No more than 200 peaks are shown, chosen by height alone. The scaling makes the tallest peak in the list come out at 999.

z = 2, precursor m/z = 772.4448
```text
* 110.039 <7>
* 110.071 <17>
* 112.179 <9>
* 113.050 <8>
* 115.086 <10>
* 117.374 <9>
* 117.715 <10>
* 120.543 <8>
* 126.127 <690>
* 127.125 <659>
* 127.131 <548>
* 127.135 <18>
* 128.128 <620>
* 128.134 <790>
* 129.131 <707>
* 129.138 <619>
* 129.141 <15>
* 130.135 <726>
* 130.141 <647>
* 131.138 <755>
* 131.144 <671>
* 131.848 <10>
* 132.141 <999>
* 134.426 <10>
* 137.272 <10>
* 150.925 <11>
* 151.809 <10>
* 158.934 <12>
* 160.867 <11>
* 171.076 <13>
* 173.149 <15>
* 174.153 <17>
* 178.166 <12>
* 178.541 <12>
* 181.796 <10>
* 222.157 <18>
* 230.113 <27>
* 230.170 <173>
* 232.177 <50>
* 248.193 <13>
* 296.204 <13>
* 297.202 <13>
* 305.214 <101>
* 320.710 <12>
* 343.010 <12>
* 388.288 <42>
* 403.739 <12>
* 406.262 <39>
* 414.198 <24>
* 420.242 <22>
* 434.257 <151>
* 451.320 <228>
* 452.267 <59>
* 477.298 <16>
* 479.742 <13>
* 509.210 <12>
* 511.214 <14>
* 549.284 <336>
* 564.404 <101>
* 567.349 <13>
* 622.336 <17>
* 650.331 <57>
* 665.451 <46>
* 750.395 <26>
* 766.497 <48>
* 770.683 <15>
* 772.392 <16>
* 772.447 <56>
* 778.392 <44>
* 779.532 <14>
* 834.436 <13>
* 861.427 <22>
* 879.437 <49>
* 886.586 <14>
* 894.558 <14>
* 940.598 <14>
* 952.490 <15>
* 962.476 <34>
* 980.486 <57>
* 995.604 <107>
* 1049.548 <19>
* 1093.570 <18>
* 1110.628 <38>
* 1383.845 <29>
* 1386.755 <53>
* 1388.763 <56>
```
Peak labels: y1 = 451.320, y2 = 564.404, y3 = 665.451, y4 = 766.497, y5 = 894.558, y6 = 995.604, y7 = 1110.628, b1 = 434.257, b2 = 549.284, b3 = 650.331, b4 = 778.392, b5 = 879.437, b6 = 980.486, b7 = 1093.570, b5-H2O = 861.427, b6-H2O = 962.476, a1 = 406.262, a3 = 622.336, a4 = 750.395, a6 = 952.490, precursor^2 = 772.447, internal TQ = 230.113, whole tag = 305.214, tag reporter = 126.127, tag reporter = 127.125, tag reporter = 127.131, tag reporter = 127.135, tag reporter = 128.128, tag reporter = 128.134, tag reporter = 129.131, tag reporter = 129.138, tag reporter = 129.141, tag reporter = 130.135, tag reporter = 130.141, tag reporter = 131.138, tag reporter = 131.144, tag reporter = 132.141
Candidate sequences: {"[+304.2071]-EN[+0.9840]TQTTIK[+304.2071]": "high"}
Elemental formula: C54[13C]14H116N12[15N]4O23 | Calculated monoisotopic mass: 1542.8750 Da | Cleavages seen: 7 of 7 | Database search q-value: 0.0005 | Source protein: Heterogeneous nuclear ribonucleoprotein K (Hnrnpk, P61979) | Position in protein: 172-179 | Species: Mus musculus | Observed mass: 1542.875 Da | Residues the ladder does not order: none

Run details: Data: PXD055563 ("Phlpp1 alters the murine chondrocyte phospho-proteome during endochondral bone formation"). The material is from Mus musculus. Conditions of this sample: material: chondrocytes; extract: total protein (unenriched); fraction: 08. Protease: trypsin. Spectra from Orbitrap Fusion Lumos.